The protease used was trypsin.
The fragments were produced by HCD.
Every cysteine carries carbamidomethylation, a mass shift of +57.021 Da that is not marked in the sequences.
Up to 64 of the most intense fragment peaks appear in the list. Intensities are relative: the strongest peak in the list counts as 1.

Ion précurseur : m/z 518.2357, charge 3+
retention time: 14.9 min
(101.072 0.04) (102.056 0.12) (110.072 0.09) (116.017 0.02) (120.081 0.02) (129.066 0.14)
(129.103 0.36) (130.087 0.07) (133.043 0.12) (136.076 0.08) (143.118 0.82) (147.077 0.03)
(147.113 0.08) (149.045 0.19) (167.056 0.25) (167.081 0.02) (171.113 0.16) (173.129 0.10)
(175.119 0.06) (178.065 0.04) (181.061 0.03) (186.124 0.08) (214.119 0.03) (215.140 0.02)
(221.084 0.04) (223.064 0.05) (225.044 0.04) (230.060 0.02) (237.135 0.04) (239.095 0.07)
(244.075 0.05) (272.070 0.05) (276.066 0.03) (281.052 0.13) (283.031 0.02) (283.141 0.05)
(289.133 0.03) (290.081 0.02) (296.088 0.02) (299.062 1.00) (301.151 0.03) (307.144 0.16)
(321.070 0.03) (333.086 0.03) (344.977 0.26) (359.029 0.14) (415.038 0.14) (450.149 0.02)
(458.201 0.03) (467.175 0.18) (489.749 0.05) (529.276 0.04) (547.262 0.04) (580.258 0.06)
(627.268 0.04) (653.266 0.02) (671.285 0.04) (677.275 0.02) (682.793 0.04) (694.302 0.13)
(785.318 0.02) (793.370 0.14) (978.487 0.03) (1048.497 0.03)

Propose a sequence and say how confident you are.
GLECDGKVNICCK (prob. 99%)

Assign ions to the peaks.
y1 at 147.113, y2 at 307.144, y3 at 467.175, y4 at 580.258, y5 at 694.302, y6 at 793.370, y8 at 978.487, y8^2+ at 489.749, y9^2+ at 547.262, b2 at 171.113, y1-H2O at 129.103, y1-NH3 at 130.087, y2-H2O at 289.133, y3-NH3 at 450.149, y5-NH3 at 677.275, y11-H2O^2+ at 682.793, a2 at 143.118, int. DGK at 301.151, int. CDG at 333.086, Imm-E at 102.056, Imm-C(cam) at 133.043

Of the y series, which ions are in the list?
y1, y2, y3, y4, y5, y6, y8 and y9.

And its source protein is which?
Inhibin beta A chain (INHBA, P08476), residues 311 to 323.